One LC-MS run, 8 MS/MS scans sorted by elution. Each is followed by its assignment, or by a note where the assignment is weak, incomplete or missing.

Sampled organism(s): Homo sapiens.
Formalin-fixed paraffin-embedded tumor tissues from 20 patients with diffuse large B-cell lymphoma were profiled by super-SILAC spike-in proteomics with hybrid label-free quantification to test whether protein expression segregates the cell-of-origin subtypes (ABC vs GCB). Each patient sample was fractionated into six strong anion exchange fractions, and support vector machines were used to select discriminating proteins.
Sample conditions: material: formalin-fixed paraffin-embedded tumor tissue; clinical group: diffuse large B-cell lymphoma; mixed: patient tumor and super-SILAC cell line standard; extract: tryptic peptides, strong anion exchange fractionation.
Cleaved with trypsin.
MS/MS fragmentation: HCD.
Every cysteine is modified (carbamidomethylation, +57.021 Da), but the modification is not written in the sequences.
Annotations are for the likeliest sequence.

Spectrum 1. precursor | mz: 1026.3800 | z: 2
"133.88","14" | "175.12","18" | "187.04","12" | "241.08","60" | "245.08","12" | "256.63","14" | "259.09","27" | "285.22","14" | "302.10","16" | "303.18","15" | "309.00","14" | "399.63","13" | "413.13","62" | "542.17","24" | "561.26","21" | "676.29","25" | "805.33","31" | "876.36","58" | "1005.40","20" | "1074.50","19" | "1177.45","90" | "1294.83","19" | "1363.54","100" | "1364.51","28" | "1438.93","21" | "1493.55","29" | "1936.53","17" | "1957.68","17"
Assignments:
m/z 175.12: y1 +R
m/z 303.18: y2 +Q
m/z 561.26: y4 +EE
m/z 676.29: y5 +D
m/z 805.33: y6 +E
m/z 876.36: y7 +A
m/z 1005.40: y8 +E
m/z 1177.45: y10 +GD
m/z 1363.54: y12 +GE
m/z 259.09: b2 +EE
m/z 241.08: b2-H2O
m/z 413.13: b4-H2O
m/z 542.17: b5-H2O
m/z 245.08: internal DE
m/z 302.10: internal EGD
First choice: EEGDEEGEGDEAEDEEQR [very strong, 99%]

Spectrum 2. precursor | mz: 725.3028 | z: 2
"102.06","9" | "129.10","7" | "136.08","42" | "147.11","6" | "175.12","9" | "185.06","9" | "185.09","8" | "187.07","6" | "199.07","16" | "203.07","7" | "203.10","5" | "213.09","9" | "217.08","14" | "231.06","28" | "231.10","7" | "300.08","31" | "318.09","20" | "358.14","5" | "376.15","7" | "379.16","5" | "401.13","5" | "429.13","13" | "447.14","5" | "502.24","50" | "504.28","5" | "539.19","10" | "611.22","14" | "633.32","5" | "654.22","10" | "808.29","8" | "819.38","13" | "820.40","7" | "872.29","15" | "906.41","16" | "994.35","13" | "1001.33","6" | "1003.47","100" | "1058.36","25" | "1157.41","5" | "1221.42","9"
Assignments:
m/z 175.12: y1 +R
m/z 504.28: y4 +TVE
m/z 633.32: y5 +E
m/z 819.38: y7 +GE
m/z 906.41: y8 +S
m/z 1003.47: y9 +P
m/z 502.24: y9++
m/z 231.06: b2 +DD
m/z 318.09: b3 +S
m/z 447.14: b4 +E
m/z 300.08: b3-H2O
m/z 429.13: b4-H2O
m/z 203.07: a2
m/z 185.09: internal PS
m/z 187.07: internal GE
m/z 199.07: internal SE-H2O
m/z 203.10: internal ET-CO
m/z 213.09: internal ET-H2O
m/z 217.08: internal SE
m/z 231.10: internal ET
m/z 102.06: immonium E
First choice: DDSEPSGEETVER [very strong, 99%]

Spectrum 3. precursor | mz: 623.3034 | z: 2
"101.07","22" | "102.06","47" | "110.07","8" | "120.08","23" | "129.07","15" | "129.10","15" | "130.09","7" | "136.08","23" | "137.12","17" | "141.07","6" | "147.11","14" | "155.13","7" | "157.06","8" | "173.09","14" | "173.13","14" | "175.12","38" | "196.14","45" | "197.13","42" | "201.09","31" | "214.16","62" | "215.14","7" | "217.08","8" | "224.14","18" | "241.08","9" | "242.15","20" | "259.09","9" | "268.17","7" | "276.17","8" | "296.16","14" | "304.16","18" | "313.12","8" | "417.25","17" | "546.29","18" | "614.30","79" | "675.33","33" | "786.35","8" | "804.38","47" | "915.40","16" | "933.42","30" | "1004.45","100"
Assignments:
m/z 175.12: y1 +R
m/z 304.16: y2 +E
m/z 417.25: y3 +L
m/z 546.29: y4 +E
m/z 675.33: y5 +E
m/z 804.38: y6 +Q(deam)
m/z 933.42: y7 +E
m/z 1004.45: y8 +A
m/z 242.15: b2 +QL
m/z 915.40: y7-H2O
m/z 224.14: b2-H2O
m/z 296.16: b3-NH3
m/z 101.07: a1
m/z 214.16: a2
m/z 614.30: p-H2O++
m/z 173.09: internal AE-CO
m/z 201.09: internal AE
m/z 241.08: internal EQ(deam)-H2O
m/z 259.09: internal EQ(deam)
m/z 102.06: immonium E
First choice: QLAEQ(deam)EELER [very strong, 99%]

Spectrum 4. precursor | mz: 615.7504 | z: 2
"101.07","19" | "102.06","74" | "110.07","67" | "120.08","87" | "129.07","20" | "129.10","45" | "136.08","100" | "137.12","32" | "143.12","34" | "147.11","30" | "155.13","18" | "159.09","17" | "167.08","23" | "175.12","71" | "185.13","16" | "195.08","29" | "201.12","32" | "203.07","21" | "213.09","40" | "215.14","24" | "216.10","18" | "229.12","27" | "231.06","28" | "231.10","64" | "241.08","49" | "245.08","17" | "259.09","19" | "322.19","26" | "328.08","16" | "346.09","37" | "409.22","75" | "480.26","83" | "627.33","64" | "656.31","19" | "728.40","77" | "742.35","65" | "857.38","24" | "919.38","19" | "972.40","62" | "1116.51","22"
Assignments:
m/z 175.12: y1 +R
m/z 322.19: y2 +F
m/z 409.22: y3 +S
m/z 480.26: y4 +A
m/z 627.33: y5 +F
m/z 742.35: y6 +D
m/z 857.38: y7 +D
m/z 972.40: y8 +N(deam)
m/z 259.09: b2 +EE
m/z 241.08: b2-H2O
m/z 102.06: a1
m/z 231.10: a2
m/z 203.07: internal N(deam)D-CO
m/z 231.06: internal N(deam)D
m/z 245.08: internal EN(deam)
m/z 346.09: internal N(deam)DD
m/z 120.08: immonium F
First choice: EEN(deam)DDFASFR [very strong, 99%]

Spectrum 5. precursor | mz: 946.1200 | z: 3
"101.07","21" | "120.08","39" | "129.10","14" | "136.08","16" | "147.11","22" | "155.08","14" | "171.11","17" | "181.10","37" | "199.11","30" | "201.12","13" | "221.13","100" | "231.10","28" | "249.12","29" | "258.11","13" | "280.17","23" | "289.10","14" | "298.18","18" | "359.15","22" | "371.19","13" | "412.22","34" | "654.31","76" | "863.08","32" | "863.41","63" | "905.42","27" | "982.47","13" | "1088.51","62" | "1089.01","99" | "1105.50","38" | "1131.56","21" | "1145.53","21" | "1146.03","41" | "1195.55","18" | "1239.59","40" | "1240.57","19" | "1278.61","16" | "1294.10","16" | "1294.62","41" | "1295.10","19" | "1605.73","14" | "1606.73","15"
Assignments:
m/z 147.11: y1 +K
m/z 905.42: y8
m/z 1105.50: y10 +AE
m/z 1605.73: y14
m/z 1088.51: y20++
m/z 1145.53: y21++ +N
m/z 863.08: y24+++ +PTV
m/z 249.12: b2 +TF
m/z 129.10: y1-H2O
m/z 1278.61: b24-H2O++
m/z 221.13: a2
m/z 258.11: internal AEG
m/z 280.17: internal PTV-H2O
m/z 298.18: internal PTV
m/z 412.22: internal PTVN
m/z 101.07: immonium Q
m/z 120.08: immonium F
m/z 863.41: y24+++ isotope
m/z 1089.01: y20++ isotope
m/z 1146.03: y21++ isotope
m/z 1606.73: y14 isotope
First choice: TFPTVNPSTGEVICQVAEGDKEDVDK via the M+1 peak [moderate, 75%]; alternatively TFPTVN(deam)PSTGEVICQVAEGDKEDVDK [very weak, 10%]; alternatively TFPTVNPSTGEVICQ(deam)VAEGDKEDVDK [very weak, 5%]

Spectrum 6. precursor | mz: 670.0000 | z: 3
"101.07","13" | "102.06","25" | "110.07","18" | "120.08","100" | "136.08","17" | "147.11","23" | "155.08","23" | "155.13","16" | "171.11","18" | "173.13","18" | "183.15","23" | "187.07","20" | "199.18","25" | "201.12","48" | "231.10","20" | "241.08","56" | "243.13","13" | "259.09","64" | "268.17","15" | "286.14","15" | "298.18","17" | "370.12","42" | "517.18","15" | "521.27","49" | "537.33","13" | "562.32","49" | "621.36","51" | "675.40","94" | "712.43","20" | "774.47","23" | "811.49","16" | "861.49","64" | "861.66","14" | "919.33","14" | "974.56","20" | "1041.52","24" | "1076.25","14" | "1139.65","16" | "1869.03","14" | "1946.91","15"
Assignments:
m/z 147.11: y1 +K
m/z 562.32: y5
m/z 675.40: y6 +L
m/z 774.47: y7 +V
m/z 259.09: b2 +EE
m/z 517.18: b4 +EE
m/z 241.08: b2-H2O
m/z 370.12: b3-H2O
m/z 919.33: b8-H2O
m/z 102.06: a1
m/z 231.10: a2
m/z 155.08: internal GP
m/z 173.13: internal LS-CO
m/z 201.12: internal LS
m/z 268.17: internal GPL
m/z 298.18: internal PLS
m/z 101.07: immonium Q
m/z 120.08: immonium F
First choice: EEEEFN(deam)TGPLSVLTQSVK [moderate, 75%]; alternatively EEEEFNTGPLSVLTQSVK via the M+1 peak [very weak, 10%]

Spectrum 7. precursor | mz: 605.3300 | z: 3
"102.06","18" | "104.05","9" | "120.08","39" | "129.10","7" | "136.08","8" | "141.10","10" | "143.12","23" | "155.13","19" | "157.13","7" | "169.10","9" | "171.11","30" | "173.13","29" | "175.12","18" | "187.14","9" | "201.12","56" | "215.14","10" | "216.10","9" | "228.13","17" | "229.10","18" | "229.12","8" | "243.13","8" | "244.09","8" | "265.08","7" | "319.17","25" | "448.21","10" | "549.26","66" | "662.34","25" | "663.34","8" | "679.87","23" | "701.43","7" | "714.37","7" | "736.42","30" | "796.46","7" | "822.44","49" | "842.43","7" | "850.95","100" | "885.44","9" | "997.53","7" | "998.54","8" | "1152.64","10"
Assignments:
m/z 175.12: y1 +R
m/z 319.17: y3 +SG
m/z 448.21: y4 +E
m/z 549.26: y5 +T
m/z 662.34: y6 +I
m/z 679.87: y12++
m/z 736.42: y13++ +L
m/z 822.44: y15++ +GD
m/z 850.95: y16++ +G
m/z 171.11: b2 +LG
m/z 228.13: b3 +G
m/z 796.46: b8
m/z 1152.64: b11 +LNE
m/z 216.10: y4-NH3++
m/z 842.43: y16-NH3++
m/z 143.12: a2
m/z 187.14: internal IT-CO
m/z 201.12: internal DL-CO
m/z 215.14: internal IT
m/z 229.12: internal DL
m/z 243.13: internal EI
m/z 244.09: internal NE
m/z 102.06: immonium E
First choice: LGGDLLRALNEITESGR [very strong, 99%]

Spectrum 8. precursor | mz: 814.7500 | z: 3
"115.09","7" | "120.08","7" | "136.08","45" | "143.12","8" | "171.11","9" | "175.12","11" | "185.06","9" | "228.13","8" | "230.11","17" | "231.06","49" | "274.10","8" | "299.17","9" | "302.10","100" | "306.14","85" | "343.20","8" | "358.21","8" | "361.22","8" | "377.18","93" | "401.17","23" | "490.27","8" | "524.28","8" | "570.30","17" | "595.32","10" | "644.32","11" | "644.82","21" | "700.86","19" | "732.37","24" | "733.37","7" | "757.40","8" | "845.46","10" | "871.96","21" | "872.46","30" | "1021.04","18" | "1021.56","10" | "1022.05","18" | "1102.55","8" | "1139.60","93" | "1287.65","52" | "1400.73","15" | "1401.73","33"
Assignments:
m/z 175.12: y1 +R
m/z 361.22: y3 +SV
m/z 524.28: y4 +Y
m/z 595.32: y5 +A
m/z 732.37: y6 +H
m/z 845.46: y7 +L
m/z 1102.55: y9 +QE
m/z 1287.65: y12 +GGA
m/z 644.32: y12++
m/z 1400.73: y13 +I
m/z 700.86: y13++
m/z 757.40: y14++ +L
m/z 871.96: y16++ +TQ
m/z 1021.04: y19++ +ANL
m/z 231.06: b2 +DD
m/z 302.10: b3 +A
m/z 401.17: b4 +V
m/z 274.10: a3
m/z 143.12: internal AV-CO
m/z 171.11: internal AV
m/z 228.13: internal NL
m/z 230.11: internal TQ
m/z 299.17: internal ANL
m/z 343.20: internal LTQ
m/z 136.08: immonium Y
m/z 644.82: y12++ isotope
m/z 872.46: y16++ isotope
m/z 1401.73: y13 isotope
First choice: DDAVANLTQLIGGAQELHAYSVR via the M+1 peak [moderate, 80%]; alternatively DDAVAN(deam)LTQLIGGAQELHAYSVR [very weak, 10%]